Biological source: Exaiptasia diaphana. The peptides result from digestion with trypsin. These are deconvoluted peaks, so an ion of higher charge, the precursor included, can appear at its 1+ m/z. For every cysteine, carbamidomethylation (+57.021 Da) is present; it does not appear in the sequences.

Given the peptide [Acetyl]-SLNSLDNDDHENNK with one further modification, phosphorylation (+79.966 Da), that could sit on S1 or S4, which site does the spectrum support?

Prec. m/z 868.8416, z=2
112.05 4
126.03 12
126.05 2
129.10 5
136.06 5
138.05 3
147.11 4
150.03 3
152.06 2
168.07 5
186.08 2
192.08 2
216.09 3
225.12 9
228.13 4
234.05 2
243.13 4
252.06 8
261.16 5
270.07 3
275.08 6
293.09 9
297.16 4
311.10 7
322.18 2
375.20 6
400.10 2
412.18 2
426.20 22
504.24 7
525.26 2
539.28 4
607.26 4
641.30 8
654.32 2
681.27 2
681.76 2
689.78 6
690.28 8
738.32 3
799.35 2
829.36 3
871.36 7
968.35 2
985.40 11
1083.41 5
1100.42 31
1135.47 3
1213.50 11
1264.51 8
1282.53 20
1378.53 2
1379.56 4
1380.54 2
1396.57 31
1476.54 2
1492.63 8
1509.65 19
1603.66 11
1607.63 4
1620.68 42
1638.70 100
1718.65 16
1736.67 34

S4 is the modified position, so the peptide reads [Acetyl]-SLNS[Phospho]LDNDDHENNK. S4, not S1, is consistent with b2 at 243.13 and y13 at 1607.63.

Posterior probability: 98%
Fragment annotation: 1736.67 is precursor; 1396.57 is y12-H3PO4; 1100.42 is y9; 426.20 is b4-H3PO4; 1282.53 is y11-H3PO4; 1509.65 is y13-H3PO4; 985.40 is y8; 1213.50 is y10; 225.12 is b2-H2O; 1264.51 is b11-H3PO4; 641.30 is y5; 504.24 is y4; 871.36 is y7; 375.20 is y3; 689.78 is b12-H3PO4²⁺; 129.10 is y1-H2O; 261.16 is y2; 228.13 is internal-LN; 147.11 is y1; 607.26 is y10²⁺; 243.13 is b2; 1607.63 is y13; 539.28 is b5-H3PO4; 738.32 is y6-H2O; 1135.47 is b10-H3PO4; 1476.54 is b12